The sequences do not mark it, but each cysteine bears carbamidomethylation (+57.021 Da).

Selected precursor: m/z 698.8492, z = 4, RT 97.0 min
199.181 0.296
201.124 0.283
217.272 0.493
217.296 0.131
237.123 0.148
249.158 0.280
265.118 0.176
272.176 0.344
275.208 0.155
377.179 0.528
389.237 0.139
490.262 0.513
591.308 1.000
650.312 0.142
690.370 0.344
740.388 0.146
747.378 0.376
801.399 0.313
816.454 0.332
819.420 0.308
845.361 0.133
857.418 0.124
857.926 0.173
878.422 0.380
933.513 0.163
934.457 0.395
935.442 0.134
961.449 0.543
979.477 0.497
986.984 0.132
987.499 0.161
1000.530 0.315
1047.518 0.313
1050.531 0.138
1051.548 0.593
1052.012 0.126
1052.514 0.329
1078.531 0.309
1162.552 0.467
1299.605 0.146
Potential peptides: {"IREQYGMTVISITHDLDEVTLSDR with an M+1 precursor": "35%"}
Observed mass: 2791.368 Da (M+1 peak)
Labelled peaks: 377.179 is y3, 490.262 is y4, 591.308 is y5, 819.420 is y7, 934.457 is y8, 1047.518 is y9, 1162.552 is y10, 1299.605 is y11, 650.312 is y11 2+, 690.370 is b5, 747.378 is b6, 878.422 is b7, 979.477 is b8, 1078.531 is b9, 986.984 is b17 2+, 237.123 is y4-NH3 2+, 801.399 is y7-H2O, 961.449 is b8-H2O, 201.124 is internal TV

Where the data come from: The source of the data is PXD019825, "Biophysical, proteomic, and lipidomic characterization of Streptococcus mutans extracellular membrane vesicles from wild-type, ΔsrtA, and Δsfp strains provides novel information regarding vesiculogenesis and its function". The sample analysed here came from Streptococcus mutans serotype C. Sample conditions: material: cytoplasmic membrane; medium: Terleckyj defined medium; genotype: srtA deletion. The proteins underwent trypsin digestion. Spectrometer: Q Exactive HF.